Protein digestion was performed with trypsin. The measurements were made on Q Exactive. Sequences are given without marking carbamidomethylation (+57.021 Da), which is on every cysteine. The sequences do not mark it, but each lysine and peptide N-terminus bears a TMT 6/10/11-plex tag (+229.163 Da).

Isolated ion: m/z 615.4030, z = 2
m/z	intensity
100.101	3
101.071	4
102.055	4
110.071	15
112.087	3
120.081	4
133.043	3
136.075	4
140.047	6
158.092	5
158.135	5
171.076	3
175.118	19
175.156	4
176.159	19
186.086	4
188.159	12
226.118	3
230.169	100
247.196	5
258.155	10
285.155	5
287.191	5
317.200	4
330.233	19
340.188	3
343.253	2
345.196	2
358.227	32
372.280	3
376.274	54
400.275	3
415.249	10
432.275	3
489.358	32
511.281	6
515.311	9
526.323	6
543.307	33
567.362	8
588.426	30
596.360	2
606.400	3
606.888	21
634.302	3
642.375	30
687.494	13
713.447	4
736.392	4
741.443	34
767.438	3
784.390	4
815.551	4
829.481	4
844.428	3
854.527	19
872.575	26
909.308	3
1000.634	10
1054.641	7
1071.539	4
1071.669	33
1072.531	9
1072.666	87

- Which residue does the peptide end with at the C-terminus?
  The residue is lysine (K).

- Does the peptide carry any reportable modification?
  Negative.

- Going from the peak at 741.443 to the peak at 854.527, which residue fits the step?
  Observed 113.084, residue mass 113.084, matched to leucine or isoleucine (L/I).

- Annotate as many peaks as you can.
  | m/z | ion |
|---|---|
| 101.071 | Imm-Q |
| 158.092 | internal-GQ-CO |
| 186.086 | internal-GQ |
| 230.169 | intact tag |
| 285.155 | internal-GQV |
| 330.233 | a1 |
| 358.227 | b1 |
| 376.274 | y1 |
| 415.249 | b2 |
| 489.358 | y2 |
| 515.311 | a3 |
| 543.307 | b3 |
| 588.426 | y3 |
| 606.400 | precursor-H2O²⁺ |
| 606.888 | precursor-NH3²⁺ |
| 642.375 | b4 |
| 687.494 | y4 |
| 713.447 | a5 |
| 741.443 | b5 |
| 815.551 | y5 |
| 854.527 | b6 |
| 872.575 | y6 |

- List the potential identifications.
  QGQVVIK
Chance of being right: 0.99

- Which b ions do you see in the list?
  b1, b2, b3, b4, b5 and b6.

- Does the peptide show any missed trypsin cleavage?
  No.